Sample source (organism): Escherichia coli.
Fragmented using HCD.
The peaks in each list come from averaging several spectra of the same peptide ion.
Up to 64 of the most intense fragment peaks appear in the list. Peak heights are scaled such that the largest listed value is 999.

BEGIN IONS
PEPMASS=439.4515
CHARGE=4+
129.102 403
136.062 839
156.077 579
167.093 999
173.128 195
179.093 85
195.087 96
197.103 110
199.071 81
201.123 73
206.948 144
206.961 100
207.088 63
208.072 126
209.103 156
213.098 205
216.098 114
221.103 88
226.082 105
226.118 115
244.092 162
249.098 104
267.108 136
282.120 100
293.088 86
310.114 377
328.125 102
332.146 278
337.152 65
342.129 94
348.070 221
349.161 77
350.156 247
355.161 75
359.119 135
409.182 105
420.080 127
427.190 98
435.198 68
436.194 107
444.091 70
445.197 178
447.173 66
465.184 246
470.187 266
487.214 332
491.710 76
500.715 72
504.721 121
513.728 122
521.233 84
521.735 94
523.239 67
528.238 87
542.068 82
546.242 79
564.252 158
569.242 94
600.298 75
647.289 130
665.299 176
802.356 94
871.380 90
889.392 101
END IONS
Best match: KNEDIEHSHTVDH(+57.02)H
Confidence: toss-up
Lower-ranked matches: KNEDIEHSHTVDHH(+57.02) - toss-up
These differ only in where the modification sits.
Protein's organism: Escherichia coli
Peaks accounted for for the first candidate:
156.077	y1
487.214	b4
332.146	y2-18
470.187	b4-17
350.156	y2
465.184	y3
445.197	y7^2
665.299	y5
564.252	y4
359.119	internal-NED
647.289	y5-18
513.728	y8^2
504.721	y8-18^2
226.118	b2-17
436.194	y7-18^2
409.182	internal-VDH(+57.02)
889.392	y7
569.242	y9-18^2
802.356	y6
871.380	y7-18
546.242	y4-18
600.298	b5
355.161	b3-17
435.198	precursor-17^4
447.173	y3-18